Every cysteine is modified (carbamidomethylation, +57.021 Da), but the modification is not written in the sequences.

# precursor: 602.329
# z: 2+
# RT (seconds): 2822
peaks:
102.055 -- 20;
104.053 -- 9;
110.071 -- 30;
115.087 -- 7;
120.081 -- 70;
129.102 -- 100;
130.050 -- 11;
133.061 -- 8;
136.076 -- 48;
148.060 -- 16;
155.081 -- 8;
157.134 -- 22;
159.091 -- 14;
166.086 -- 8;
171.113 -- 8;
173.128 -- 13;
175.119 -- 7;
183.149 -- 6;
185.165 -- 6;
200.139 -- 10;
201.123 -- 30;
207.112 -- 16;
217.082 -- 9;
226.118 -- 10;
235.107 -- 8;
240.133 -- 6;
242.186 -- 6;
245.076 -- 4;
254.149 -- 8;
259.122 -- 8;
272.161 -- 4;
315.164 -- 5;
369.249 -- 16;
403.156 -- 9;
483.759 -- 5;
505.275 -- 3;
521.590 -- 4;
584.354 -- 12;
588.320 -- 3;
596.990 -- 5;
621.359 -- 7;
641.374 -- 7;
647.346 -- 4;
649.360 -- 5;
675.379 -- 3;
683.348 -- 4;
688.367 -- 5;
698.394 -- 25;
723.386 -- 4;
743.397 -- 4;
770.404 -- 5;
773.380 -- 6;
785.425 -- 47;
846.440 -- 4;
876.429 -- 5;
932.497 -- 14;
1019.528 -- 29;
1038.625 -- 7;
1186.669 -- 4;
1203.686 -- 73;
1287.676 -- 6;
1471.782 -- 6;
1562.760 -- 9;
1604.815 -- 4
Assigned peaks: 120.081 F immonium; 157.134 a2; 226.118 internal-PGA; 254.149 b3-H2O; 272.161 b3; 584.354 y6; 641.374 y7; 698.394 y8; 785.425 y9; 932.497 y10; 1019.528 y11
Assignment: ALSFSGGPGALRA
Probability correct: 99%
Theoretical neutral mass: 1202.6408 Da; Share of listed intensity explained: 28%; Backbone bonds with an ion: 6 of 12; Measured neutral mass: 1202.643 Da; Stretches of unproven order: A1-L2, P8-A13

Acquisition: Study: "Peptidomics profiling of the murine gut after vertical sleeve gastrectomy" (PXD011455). The sample is from Mus musculus. The sample: extract: 80% acetonitrile supernatant, HLB solid phase extraction, reduced and alkylated peptides. Sample preparation did not include digestion with a protease. Measured on Q Exactive.